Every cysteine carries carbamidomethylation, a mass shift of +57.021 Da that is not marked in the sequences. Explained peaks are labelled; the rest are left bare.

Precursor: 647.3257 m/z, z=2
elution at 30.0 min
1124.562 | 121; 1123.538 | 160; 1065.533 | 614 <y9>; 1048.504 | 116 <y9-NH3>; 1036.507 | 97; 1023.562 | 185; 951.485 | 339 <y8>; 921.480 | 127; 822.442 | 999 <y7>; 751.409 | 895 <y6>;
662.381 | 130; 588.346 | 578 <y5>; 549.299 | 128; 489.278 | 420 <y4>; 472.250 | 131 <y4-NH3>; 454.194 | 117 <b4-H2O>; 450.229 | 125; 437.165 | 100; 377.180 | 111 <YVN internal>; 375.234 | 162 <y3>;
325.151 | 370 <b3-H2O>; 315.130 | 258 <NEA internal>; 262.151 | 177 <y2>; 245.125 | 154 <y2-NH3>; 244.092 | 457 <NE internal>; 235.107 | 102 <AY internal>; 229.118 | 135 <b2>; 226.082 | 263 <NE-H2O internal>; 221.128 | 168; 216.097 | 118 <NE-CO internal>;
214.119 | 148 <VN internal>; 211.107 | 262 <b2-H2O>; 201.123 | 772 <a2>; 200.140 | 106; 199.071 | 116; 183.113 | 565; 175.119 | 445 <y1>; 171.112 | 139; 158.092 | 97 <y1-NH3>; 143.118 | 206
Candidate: EVNEAYVNISR
Reliability: firm
Other candidates: -
Modifications: none
Chemical formula: C55H88N16O20
Calculated monoisotopic mass: 1292.6361 Da
Mass error: +0.6 ppm
Intensity explained: 77%
From protein: Cullin-associated NEDD8-dissociated protein 1, C-terminal part (MMYC01_205763, A0A175W2L0)
Location: 137-147
Residues whose order the peaks leave open: E1-V2

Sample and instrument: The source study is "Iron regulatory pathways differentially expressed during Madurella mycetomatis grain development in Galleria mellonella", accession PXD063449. Biological source: Madurella mycetomatis. Sample details: strain: MM55; material: mycelia; treatment: iron limitation; time: 7 days; medium: iron-deplete yeast nitrogen base with glucose and glutamine, pH 6.5; extract: SDS lysate, FASP tryptic digest. The protein sample was treated with trypsin for digestion. Mass spectrometer: Q Exactive. Fragmentation method: HCD.